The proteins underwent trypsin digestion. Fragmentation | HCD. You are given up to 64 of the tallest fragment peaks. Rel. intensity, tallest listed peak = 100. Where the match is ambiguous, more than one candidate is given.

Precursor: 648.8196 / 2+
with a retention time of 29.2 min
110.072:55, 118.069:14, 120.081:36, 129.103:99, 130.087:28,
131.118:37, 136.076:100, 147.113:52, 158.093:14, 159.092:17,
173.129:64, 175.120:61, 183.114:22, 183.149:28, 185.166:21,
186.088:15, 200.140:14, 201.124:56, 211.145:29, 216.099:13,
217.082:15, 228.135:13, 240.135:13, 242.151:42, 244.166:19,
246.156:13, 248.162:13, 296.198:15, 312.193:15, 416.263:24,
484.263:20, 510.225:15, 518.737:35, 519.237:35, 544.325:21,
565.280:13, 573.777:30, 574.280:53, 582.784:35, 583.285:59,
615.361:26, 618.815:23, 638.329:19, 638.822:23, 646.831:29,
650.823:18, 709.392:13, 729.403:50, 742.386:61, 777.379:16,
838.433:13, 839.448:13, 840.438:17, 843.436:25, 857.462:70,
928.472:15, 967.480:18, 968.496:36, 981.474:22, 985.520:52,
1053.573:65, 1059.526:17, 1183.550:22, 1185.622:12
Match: ISEEEYTNAIK [99%]
Elemental formula: C56H89N13O22
Theoretical neutral mass: 1295.6245 Da
Explained intensity: 25%
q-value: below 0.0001
Measured neutral mass: 1295.625 Da
Peaks accounted for:
129.103 y1-H2O
130.087 y1-NH3
136.076 immonium Y
147.113 y1
173.129 a2
183.114 b2-H2O
201.124 b2
709.392 y6
838.433 y7
967.480 y8
1183.550 y10